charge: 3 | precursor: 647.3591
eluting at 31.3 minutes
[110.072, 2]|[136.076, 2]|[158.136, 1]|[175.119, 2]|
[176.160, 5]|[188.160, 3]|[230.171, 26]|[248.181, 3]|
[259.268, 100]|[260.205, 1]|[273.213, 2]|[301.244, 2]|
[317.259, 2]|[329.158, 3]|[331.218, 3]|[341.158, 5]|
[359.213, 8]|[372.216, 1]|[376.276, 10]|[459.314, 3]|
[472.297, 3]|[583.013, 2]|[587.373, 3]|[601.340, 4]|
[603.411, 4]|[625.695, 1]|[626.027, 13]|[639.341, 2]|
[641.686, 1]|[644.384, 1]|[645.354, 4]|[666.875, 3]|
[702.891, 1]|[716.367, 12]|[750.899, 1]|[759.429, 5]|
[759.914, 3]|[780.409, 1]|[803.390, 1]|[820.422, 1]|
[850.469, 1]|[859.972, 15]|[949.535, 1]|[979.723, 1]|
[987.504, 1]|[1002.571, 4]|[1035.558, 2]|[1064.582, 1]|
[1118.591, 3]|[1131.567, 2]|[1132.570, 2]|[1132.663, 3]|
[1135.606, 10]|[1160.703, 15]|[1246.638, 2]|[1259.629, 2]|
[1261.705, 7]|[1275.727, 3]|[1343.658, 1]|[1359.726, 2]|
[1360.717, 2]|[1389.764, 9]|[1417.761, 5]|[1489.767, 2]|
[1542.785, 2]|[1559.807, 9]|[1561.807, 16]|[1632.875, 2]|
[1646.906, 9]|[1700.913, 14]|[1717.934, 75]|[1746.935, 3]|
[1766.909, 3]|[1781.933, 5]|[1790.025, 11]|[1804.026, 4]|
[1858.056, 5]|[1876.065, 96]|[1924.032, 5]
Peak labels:
ion	m/z
whole tag	230.171
a1	331.218
b1	359.213
y1	376.276
y2-CH4SO	459.314
b2	472.297
y3-CH4SO	587.373
b3	601.340
p-CH4SO³⁺	626.027
p-NH3³⁺	641.686
b7²⁺	645.354
b4	716.367
y4	780.409
y6-CH4SO	1160.703
y7-CH4SO	1275.727
a8	1389.764
b8	1417.761
Candidate: (tmt)-ELEN(deam)SK(tmt)EQM(ox)K(tmt)
Estimated confidence: 90%
Precursor error: +0.7 ppm
Intensity explained: 20%
Protein match: Uncharacterized zinc protease YmxG (ymxG, Q04805)
Organism: Bacillus subtilis
Order not fixed by the main ion series: S5-K6

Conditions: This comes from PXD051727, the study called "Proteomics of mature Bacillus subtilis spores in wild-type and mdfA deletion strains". Sample origin: Bacillus subtilis PY79. Recorded for this sample: strain: PY79; material: mature spores; extract: high pH reversed-phase peptide fraction; fraction: 2. The sample was digested using trypsin. Instrument of acquisition: Orbitrap Fusion.